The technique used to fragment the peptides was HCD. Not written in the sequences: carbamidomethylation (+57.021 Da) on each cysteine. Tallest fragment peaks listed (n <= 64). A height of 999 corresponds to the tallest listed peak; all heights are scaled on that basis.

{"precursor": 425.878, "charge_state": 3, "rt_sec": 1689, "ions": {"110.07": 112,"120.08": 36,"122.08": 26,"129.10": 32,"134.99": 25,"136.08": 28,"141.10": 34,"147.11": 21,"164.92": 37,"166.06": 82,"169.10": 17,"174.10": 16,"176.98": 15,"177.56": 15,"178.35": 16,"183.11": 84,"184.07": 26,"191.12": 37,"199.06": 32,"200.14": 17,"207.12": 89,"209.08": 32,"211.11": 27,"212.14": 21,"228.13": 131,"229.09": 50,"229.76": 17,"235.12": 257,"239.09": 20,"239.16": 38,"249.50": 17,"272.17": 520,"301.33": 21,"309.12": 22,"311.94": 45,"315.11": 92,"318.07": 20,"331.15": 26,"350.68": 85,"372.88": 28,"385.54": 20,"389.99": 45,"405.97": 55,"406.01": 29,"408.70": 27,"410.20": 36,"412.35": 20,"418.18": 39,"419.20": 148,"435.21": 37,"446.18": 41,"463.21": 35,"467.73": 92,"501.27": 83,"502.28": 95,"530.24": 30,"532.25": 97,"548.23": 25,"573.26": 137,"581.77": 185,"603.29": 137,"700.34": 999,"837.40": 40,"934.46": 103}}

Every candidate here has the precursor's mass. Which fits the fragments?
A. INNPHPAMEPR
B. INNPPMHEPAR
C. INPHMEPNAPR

Candidate A, INNPHPAMEPR. b and y ions matched in the spectrum: 11 for A, 6 for B and 4 for C.

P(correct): 0.99
Annotation:
ion	m/z
immonium H	110.07
int(PA-CO)	141.10
int(PA)	169.10
a2	200.14
int(PH-CO)	207.12
b2-NH3	211.11
b2	228.13
int(NN)	229.09
int(PH)	235.12
y2	272.17
y6++	350.68
y7-H2O++	410.20
y7++	419.20
int(NNPH)	463.21
y8++	467.73
y4	532.25
y10-NH3++	573.26
y10++	581.77
y5	603.29
y6	700.34
y7	837.40
y8	934.46